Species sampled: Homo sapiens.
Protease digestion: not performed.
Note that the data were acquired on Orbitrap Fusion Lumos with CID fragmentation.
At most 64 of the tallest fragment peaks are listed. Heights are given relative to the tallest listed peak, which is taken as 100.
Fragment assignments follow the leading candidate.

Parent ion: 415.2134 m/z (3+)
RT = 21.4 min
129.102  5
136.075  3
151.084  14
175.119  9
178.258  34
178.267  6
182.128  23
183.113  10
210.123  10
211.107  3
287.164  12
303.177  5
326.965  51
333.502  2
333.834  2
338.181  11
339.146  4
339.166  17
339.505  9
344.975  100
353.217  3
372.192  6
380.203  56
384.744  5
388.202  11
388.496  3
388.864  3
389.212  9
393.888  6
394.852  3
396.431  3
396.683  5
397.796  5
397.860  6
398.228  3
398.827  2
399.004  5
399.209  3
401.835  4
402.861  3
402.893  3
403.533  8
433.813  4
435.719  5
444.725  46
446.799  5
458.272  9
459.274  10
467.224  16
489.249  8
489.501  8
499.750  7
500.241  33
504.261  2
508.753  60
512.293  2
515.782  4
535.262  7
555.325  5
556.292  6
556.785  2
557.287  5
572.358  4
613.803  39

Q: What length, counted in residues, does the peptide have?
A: 9 amino acid residues.

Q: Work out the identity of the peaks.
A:
mz,ion
175.119,y1 +R
303.177,y2 +Q
459.274,y3 +R
287.164,y4++ +N
380.203,y5++ +W
444.725,y6++ +E
508.753,y7++ +Q
339.505,y7+++
535.262,b8++
556.292,y4-NH3
435.719,y6-H2O++
499.750,y7-H2O++
500.241,y7-NH3++
210.123,b2-H2O
211.107,b2-NH3
338.181,b3-H2O
339.166,b3-NH3
467.224,b4-H2O
399.209,internal-NRQ

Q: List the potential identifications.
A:
- QVQEWNRQR (prob. 99%)